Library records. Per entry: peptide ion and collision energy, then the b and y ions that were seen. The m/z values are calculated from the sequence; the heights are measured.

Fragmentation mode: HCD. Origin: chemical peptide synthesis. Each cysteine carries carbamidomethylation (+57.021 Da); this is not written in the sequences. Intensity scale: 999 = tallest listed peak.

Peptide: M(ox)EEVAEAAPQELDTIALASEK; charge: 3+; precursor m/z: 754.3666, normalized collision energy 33
147.113 [795][y1] 277.085 [222][b2] 406.128 [478][b3] 434.225 [321][y4] 618.346 [512][y6] 705.276 [230][b6]
707.875 [410][y13²⁺] 776.313 [366][b7] 832.477 [304][y8] 847.350 [550][b8] 947.504 [999][y9] 1060.589 [661][y10]
1189.631 [553][y11] 1317.690 [328][y12]

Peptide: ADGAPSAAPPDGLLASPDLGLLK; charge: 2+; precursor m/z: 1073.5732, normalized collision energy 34
147.113 [152][y1] 187.071 [42][b2] 244.093 [227][b3] 260.197 [99][y2] 315.130 [101][b4] 373.281 [30][y3]
412.183 [49][b5] 430.302 [59][y4] 499.215 [43][b6] 543.386 [205][y5] 570.252 [113][b7] 641.289 [82][b8]
753.432 [716][y15²⁺] 755.466 [297][y7] 842.498 [289][y8] 913.535 [196][y9] 1026.619 [106][y10] 1196.725 [181][y12]
1311.752 [91][y13] 1408.805 [227][y14] 1505.857 [999][y15] 1576.895 [130][y16] 1832.016 [47][y19]

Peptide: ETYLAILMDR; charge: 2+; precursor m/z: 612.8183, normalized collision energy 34
175.119 [270][y1] 231.098 [112][b2] 290.146 [46][y2] 394.161 [83][b3] 421.186 [151][y3] 507.245 [15][b4]
534.270 [441][y4] 578.282 [21][b5] 647.354 [533][y5] 718.392 [999][y6] 831.476 [405][y7] 994.539 [287][y8]
1095.587 [13][y9]

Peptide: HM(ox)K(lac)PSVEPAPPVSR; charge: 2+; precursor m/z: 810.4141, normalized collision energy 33
175.119 [321][y1] 285.102 [184][b2] 449.210 [471][b7²⁺] 485.218 [97][b3] 555.325 [113][y5] 723.415 [315][y7]
852.457 [120][y8] 1038.558 [91][y10] 1135.611 [999][y11] 1335.727 [364][y12]

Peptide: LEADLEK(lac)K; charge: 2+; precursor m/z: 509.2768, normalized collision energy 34
147.113 [229][y1] 243.134 [594][b2] 314.171 [30][b3] 347.229 [656][y2] 429.198 [115][b4] 476.271 [162][y3]
542.282 [8][b5] 589.356 [310][y4] 704.383 [277][y5] 775.420 [999][y6] 871.441 [6][b7] 904.462 [362][y7]

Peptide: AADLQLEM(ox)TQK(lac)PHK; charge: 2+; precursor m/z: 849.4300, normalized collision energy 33
143.081 [157][b2] 147.113 [91][y1] 258.108 [999][b3] 284.172 [137][y2] 371.193 [263][b4] 381.224 [741][y3]
499.251 [102][b5] 581.341 [169][y4] 600.308 [36][y9²⁺] 612.335 [61][b6] 709.399 [63][y5] 810.447 [191][y6]
957.482 [212][y7] 1086.525 [271][y8] 1199.609 [248][y9] 1327.667 [95][y10]

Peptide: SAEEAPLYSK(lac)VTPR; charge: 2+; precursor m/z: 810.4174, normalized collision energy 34
159.076 [141][b2] 175.119 [41][y1] 272.172 [97][y2] 288.119 [132][b3] 373.219 [67][y3] 417.162 [66][b4]
472.288 [43][y4] 488.199 [31][b5] 566.822 [59][y9²⁺] 672.404 [37][y5] 759.436 [149][y6] 922.499 [205][y7]
1035.583 [61][y8] 1132.636 [999][y9] 1203.673 [132][y10] 1332.716 [41][y11] 1461.758 [17][y12]

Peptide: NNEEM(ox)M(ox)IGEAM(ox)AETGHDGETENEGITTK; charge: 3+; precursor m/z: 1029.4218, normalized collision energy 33
147.113 [428][y1] 248.160 [957][y2] 349.208 [999][y3] 519.314 [871][y5] 762.399 [871][y7] 794.858 [552][y15²⁺]
992.490 [782][y9] 1178.554 [803][y11] 1293.580 [576][y12] 1588.708 [584][y15] 1717.751 [840][y16]

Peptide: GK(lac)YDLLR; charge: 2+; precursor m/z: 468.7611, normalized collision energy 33
175.119 [174][y1] 258.145 [202][b2] 288.203 [52][y2] 340.192 [13][y5²⁺] 401.287 [316][y3] 421.208 [14][b3]
440.250 [18][y6²⁺] 516.314 [267][y4] 536.235 [4][b4] 679.377 [999][y5]

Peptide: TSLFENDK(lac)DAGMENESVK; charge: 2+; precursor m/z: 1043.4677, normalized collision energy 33
147.113 [484][y1] 189.087 [533][b2] 302.171 [542][b3] 333.213 [502][y3] 576.299 [545][y5] 705.341 [650][y6]
893.403 [998][y8] 964.440 [999][y9] 1079.467 [950][y10] 1279.583 [669][y11] 1508.653 [466][y13]

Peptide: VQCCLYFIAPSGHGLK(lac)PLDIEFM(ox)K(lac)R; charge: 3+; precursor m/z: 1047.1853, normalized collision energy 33
175.119 [582][y1] 228.134 [783][b2] 548.196 [330][b4] 669.339 [155][y4] 911.466 [247][y6] 952.463 [245][b16²⁺]
993.012 [968][y16²⁺] 1026.492 [290][y7] 1028.530 [500][y17²⁺] 1085.072 [165][y18²⁺] 1158.606 [254][y19²⁺] 1236.629 [999][y9]
1240.138 [159][y20²⁺] 1436.745 [213][y10] 1549.829 [157][y11] 1606.851 [397][y12]

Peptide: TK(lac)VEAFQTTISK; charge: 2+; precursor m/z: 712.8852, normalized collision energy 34
147.113 [77][y1] 234.145 [197][y2] 302.171 [999][b2] 347.229 [80][y3] 401.239 [282][b3] 448.277 [108][y4]
549.324 [159][y5] 562.303 [22][y10²⁺] 601.319 [36][b5] 662.361 [19][y11²⁺] 677.383 [122][y6] 748.388 [17][b6]
824.451 [164][y7] 895.488 [300][y8] 977.494 [36][b8] 1024.531 [655][y9] 1123.599 [750][y10]

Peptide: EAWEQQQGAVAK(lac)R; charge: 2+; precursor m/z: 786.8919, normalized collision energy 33
175.119 [350][y1] 201.087 [87][b2] 375.235 [187][y2] 387.166 [159][b3] 446.272 [649][y3] 516.209 [133][b4]
545.341 [351][y4] 616.378 [158][y5] 644.267 [48][b5] 673.399 [999][y6] 772.326 [33][b6] 801.458 [738][y7]
929.516 [758][y8] 1057.575 [708][y9] 1186.617 [532][y10] 1372.697 [85][y11]

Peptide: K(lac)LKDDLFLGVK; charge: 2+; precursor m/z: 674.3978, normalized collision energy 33
147.113 [417][y1] 282.181 [57][y5²⁺] 303.203 [999][y3] 314.207 [314][b2] 557.329 [151][b4] 563.355 [60][y5]
672.356 [87][b5] 785.440 [414][b6] 932.509 [91][b7] 1045.593 [208][b8]